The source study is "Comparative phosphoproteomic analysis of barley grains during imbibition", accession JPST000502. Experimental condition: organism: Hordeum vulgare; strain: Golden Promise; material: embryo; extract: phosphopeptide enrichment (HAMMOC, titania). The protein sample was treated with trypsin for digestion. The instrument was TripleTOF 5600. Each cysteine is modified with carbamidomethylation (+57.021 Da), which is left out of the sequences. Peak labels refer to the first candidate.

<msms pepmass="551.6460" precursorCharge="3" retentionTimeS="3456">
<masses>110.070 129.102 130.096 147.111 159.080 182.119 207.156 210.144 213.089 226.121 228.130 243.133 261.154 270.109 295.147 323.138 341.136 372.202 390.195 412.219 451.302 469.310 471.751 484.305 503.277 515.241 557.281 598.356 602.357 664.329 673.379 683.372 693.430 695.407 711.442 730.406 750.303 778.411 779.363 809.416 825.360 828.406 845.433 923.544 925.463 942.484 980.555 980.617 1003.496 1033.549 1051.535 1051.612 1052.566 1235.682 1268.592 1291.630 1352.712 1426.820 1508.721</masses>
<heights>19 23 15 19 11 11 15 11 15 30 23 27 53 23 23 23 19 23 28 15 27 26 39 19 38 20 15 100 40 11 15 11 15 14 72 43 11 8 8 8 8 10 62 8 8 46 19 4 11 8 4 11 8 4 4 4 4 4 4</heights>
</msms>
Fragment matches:
- y1 +K, 147.111
- y2 +N, 261.154
- y3 +E, 390.195
- y4 +L, 503.277
- y5 +V, 602.357
- y6 +A, 673.379
- y7 +G, 730.406
- y8 +D, 845.433
- y9 +P, 942.484
- y9 2+, 471.751
- b3 +AGV, 228.130
- b5 +KL, 469.310
- b6 +E, 598.356
- b7 +I, 711.442
- b10 +PDG, 980.555
- y1-H2O, 129.102
- y8-NH3, 828.406
- y9-NH3, 925.463
- b5-H2O, 451.302
- b7-H2O, 693.430
- b11-H2O, 1033.549
- int. LE, 243.133
- int. PDG, 270.109
Interpretation: AGVKLEIPDGAVLENK
Chance of being right: 99%
Formula: C73H125N19O24
Calculated monoisotopic mass: 1651.9145 Da
Matched intensity: 64%
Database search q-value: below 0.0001
Precursor neutral mass: 1651.916 Da